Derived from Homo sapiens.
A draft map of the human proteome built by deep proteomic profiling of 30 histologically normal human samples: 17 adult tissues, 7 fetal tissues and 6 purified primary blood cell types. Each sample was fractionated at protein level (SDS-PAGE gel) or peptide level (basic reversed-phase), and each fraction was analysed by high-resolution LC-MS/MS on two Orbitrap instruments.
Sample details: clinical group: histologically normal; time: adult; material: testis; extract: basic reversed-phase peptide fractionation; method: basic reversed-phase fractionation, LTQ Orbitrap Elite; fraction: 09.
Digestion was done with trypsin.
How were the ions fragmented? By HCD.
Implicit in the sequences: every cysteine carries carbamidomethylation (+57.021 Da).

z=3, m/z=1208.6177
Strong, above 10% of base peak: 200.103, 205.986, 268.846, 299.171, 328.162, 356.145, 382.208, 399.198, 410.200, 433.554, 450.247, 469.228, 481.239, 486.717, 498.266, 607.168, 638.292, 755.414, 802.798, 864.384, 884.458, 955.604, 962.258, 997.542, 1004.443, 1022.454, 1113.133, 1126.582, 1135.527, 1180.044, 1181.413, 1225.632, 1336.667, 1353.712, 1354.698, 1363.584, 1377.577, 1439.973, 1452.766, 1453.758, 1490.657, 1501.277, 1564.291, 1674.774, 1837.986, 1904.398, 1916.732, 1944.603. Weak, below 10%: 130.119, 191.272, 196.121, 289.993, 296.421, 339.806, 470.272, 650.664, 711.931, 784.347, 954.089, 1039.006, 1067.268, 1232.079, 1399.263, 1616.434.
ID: AQQAVPGPGPMTPESAPEELLAVQVELEPVNAQAR (confidence 90%)
Formula: C157H255N43O53S
Mass error: +0.3 ppm
Matched intensity: 50%
Bonds covered: 10 of 34
Observed mass: 3622.831 Da
Order not shown by the fragments: A1-Q2, P6-A22, Q24-V25, P29-R35
Labelled peaks: 200.103 b2 | 299.171 internal QAV | 328.162 b3 | 356.145 internal PEE | 382.208 internal PVNA | 399.198 b4 | 469.228 internal PEEL | 470.272 a5 | 481.239 b5-17 | 498.266 b5 | 755.414 y7 | 884.458 y8 | 997.542 y9 | 1126.582 y10 | 1353.712 y12 | 1452.766 y13 | 1453.758 y13+i